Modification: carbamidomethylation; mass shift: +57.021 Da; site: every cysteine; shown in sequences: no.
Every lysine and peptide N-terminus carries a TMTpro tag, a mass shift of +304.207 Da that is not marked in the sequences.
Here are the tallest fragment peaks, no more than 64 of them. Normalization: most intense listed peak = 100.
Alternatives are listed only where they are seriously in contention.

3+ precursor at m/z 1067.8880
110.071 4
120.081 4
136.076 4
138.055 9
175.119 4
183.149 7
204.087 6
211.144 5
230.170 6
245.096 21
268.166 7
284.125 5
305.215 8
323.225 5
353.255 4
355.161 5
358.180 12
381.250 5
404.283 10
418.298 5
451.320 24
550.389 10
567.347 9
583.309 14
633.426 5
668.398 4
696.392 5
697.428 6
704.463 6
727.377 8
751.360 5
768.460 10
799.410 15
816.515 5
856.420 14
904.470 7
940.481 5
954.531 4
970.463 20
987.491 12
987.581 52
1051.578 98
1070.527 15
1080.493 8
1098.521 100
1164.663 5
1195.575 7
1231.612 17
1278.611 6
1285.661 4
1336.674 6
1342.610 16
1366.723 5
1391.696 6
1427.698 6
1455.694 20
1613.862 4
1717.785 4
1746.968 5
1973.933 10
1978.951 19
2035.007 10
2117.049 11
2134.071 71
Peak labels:
451.320 → y1+ +K
550.389 → y2+ +V
697.428 → y3+ +M[Oxidation]
768.460 → y4+ +A
954.531 → y6+ +GE
1051.578 → y7+ +P
1164.663 → y8+ +I
1366.723 → y10+ +SD
1746.968 → y14+
404.283 → b1+ +V
567.347 → b2+ +Y
727.377 → b3+ +C
856.420 → b4+ +E
970.463 → b5+ +N
1098.521 → b6+ +Q
1195.575 → b7+ +P
1342.610 → b8+ +M[Oxidation]
1455.694 → b9+ +L
633.426 → y3-CH4SO+
704.463 → y4-CH4SO+
987.581 → y7-CH4SO+
1278.611 → b8-CH4SO+
1391.696 → b9-CH4SO+
2134.071 → b16-NH3+
1070.527 → a6+
1427.698 → a9+
183.149 → internal-LP-CO
211.144 → internal-LP
245.096 → internal-PM[Oxidation]
268.166 → internal-PIG
284.125 → internal-PGE
355.161 → internal-PGEA
358.180 → internal-PM[Oxidation]L
381.250 → internal-LPIG
583.309 → internal-PIGLSD
136.076 → immonium Y
305.215 → whole tag
Possible identities:
* VYCENQPM[Oxidation]LPIGLSDIPGEAM[Oxidation]VK: 0.99
Elemental formula: C128[13C]14H231N29[15N]4O43S3
Monoisotopic mass: 3200.6417 Da
Precursor error: +0.2 ppm
Explained intensity: 76%
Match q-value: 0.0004
Stretches of unproven order: P10-L13, S14-D15, G18-E19

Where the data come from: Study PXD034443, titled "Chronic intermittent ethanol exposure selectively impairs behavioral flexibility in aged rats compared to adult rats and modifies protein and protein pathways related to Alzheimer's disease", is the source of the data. Derived from Rattus norvegicus. The sample: material: hippocampus; time: young adult (8 weeks old at start); tmt mix: ethanol gavage and water gavage rats; fraction: 1. The proteins had been digested by trypsin. These spectra were measured on Q Exactive HF.